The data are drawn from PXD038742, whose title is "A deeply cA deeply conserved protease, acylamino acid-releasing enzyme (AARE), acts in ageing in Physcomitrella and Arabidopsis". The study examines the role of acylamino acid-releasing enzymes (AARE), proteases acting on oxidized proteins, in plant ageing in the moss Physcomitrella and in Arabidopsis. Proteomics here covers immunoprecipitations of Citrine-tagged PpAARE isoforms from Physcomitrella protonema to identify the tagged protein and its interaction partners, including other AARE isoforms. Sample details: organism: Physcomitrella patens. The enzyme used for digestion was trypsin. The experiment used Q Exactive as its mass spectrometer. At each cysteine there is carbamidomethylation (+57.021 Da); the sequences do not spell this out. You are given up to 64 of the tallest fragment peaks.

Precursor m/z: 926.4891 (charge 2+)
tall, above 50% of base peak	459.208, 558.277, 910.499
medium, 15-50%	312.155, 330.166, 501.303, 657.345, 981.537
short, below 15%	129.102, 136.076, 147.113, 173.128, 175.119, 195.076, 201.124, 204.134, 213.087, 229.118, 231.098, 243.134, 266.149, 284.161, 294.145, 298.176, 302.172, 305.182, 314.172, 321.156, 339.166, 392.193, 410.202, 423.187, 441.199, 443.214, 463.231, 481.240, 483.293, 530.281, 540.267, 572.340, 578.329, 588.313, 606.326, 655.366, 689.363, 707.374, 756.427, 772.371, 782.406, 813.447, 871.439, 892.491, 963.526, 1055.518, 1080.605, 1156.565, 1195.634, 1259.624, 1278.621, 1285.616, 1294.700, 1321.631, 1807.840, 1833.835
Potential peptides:
#1 (ac)-STVEVVDVAPGPSAPVTGK (prob. 0.99)
Molecular formula: C81H134N20O29 | Error: +0.6 ppm | Backbone bonds with an ion: 15 of 18 | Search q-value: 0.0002 | Protein match: Anaphase-promoting complex subunit 4 WD40 domain-containing protein (LOC112292071, A9TTX0) | Location: 2-20 | Order not fixed by the main ion series: S1-T2, P12-S13, P15-V16
Annotation: 147.113 (y1 +K), 204.134 (y2 +G), 305.182 (y3 +T), 501.303 (y5 +PV), 572.340 (y6 +A), 756.427 (y8 +PS), 813.447 (y9 +G), 910.499 (y10 +P), 981.537 (y11 +A), 1080.605 (y12 +V), 1195.634 (y13 +D), 1294.700 (y14 +V), 231.098 (b2 +(ac)-ST), 330.166 (b3 +V), 459.208 (b4 +E), 558.277 (b5 +V), 657.345 (b6 +V), 772.371 (b7 +D), 871.439 (b8 +V), 129.102 (y1-H2O), 483.293 (y5-H2O), 892.491 (y10-H2O), 963.526 (y11-H2O), 213.087 (b2-H2O), 312.155 (b3-H2O), 441.199 (b4-H2O), 540.267 (b5-H2O), 302.172 (a3), 530.281 (a5), 173.128 (int. TV-CO), 201.124 (int. TV), 229.118 (int. VE), 298.176 (int. PVT), 314.172 (int. VVD), 339.166 (int. PGPS), 410.202 (int. PGPSA), 443.214 (int. EVVD)